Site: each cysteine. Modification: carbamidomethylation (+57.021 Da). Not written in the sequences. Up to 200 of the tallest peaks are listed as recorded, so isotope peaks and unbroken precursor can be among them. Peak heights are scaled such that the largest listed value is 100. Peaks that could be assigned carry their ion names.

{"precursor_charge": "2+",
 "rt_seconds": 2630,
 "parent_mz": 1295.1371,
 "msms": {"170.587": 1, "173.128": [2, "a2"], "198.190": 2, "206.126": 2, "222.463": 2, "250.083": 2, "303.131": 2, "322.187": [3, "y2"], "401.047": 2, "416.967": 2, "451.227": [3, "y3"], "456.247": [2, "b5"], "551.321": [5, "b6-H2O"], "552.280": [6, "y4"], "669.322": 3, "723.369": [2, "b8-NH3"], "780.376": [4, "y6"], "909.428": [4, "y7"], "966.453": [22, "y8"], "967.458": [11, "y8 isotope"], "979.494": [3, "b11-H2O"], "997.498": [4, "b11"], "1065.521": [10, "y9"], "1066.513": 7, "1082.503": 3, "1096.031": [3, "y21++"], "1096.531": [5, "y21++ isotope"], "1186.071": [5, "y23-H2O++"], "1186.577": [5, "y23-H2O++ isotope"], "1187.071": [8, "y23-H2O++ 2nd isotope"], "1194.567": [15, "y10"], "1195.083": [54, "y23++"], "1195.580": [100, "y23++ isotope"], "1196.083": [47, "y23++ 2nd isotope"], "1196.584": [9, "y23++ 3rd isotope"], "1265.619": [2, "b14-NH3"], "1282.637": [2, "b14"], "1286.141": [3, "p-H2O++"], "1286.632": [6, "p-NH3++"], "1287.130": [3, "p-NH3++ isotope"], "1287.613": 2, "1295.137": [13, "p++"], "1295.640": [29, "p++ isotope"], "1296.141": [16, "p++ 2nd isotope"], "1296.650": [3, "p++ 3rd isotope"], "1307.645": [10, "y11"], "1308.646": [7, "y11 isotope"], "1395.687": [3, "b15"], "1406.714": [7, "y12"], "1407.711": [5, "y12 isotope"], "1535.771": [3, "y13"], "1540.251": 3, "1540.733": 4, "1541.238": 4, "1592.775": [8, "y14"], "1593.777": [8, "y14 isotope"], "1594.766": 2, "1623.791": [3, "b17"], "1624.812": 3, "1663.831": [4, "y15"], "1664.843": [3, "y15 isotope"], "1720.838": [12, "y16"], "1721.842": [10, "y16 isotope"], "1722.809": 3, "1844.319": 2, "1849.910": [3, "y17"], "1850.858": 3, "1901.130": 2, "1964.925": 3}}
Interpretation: SLPTGIGNEGAGEVIEVGEEVTEFR (99%)
Monoisotopic mass: 2588.2606 Da
Source protein: Quinone oxidoreductase 1 (qorA, A0A0D8FQQ3)
Protein's organism: Ferrimicrobium acidiphilum
Cleavage: one end was not made by the enzyme

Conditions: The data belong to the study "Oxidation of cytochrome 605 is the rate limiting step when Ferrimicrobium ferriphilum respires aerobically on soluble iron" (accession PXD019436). Organism of origin: Ferrimicrobium acidiphilum DSM 19497. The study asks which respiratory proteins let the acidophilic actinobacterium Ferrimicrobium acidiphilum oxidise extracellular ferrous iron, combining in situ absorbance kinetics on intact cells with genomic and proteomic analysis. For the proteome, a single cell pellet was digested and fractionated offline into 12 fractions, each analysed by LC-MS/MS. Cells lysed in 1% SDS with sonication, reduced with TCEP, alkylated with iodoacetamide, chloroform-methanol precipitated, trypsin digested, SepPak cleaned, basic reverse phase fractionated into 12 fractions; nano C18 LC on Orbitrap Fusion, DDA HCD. Sample details: strain: DSM 19497; material: cells. Enzyme used for proteolysis: trypsin. The instrument in this experiment was Orbitrap Fusion; ions were fragmented by HCD.